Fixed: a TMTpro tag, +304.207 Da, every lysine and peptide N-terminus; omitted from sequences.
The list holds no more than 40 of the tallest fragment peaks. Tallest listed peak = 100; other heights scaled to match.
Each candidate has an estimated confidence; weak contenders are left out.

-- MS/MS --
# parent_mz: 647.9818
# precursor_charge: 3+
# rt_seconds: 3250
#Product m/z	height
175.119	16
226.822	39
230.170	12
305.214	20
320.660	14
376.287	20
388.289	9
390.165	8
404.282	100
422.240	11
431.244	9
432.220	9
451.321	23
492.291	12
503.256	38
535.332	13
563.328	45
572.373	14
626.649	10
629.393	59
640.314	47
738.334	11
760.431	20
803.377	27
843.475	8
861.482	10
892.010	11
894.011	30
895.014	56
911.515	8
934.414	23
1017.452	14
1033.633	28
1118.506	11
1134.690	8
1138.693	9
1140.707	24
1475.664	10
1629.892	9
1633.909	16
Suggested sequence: VPAGMTM[+15.9949]MYHAQER, probability 0.95
Monoisotopic mass: 1940.9231 Da | Backbone bonds with an ion: 11 of 13 | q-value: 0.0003
Fragment matches:
ion	m/z
y1	175.12
y3	432.22
y4	503.26
y5	640.31
y5++	320.66
y6	803.38
y7	934.41
b1	404.28
b3	572.37
b4	629.39
b5	760.43
b6	861.48
y8-CH4SO	1017.45
y9-CH4SO	1118.51
b6-H2O	843.48
a1	376.29
parent-CH4SO+++	626.65
intact tag	305.21

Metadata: The peptides come from proteins digested with trypsin. Mass spectrometer used: Orbitrap Fusion Lumos.